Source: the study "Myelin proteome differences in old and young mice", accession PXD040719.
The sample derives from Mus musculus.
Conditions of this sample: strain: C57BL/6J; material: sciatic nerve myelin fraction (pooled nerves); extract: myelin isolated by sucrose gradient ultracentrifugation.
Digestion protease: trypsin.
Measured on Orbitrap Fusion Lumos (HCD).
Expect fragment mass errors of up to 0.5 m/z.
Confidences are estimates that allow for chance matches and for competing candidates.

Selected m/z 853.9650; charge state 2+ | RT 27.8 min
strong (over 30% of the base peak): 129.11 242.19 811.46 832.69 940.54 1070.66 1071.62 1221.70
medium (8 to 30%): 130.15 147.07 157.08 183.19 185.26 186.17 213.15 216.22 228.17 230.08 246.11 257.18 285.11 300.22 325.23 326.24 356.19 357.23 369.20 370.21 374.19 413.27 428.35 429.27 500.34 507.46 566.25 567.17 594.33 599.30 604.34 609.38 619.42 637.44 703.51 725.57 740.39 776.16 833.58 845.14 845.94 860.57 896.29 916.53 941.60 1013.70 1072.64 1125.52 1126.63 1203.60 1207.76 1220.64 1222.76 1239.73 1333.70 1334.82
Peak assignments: {"147.07": "y1 +K", "246.11": "y2 +V", "374.19": "y3 +Q", "860.57": "y8", "1070.66": "y10 +PL", "1207.76": "y11 +H", "604.34": "y11++", "776.16": "y14++ +QQS", "157.08": "b1 +[+43.0058]-L", "285.11": "b2 +Q", "413.27": "b3 +Q", "500.34": "b4 +S", "637.44": "b5 +H", "1220.64": "b11", "1333.70": "b12 +I", "228.17": "y2-H2O", "356.19": "y3-H2O", "357.23": "y3-NH3", "916.53": "b8-H2O", "1203.60": "b11-NH3", "129.11": "a1", "257.18": "a2", "609.38": "a5", "845.14": "p-H2O++", "1071.62": "y10 isotope", "1334.82": "b12 isotope"}
Shortlist:
1. [+43.0058]-LQQSHPLSASQIQVK | good
Mods: carbamylation on the N-terminus
Mass error: +2.5 ppm
Share of listed intensity explained: 45%
Observed mass: 1705.915 Da
Order taken from the database: P6-L7, S8-Q11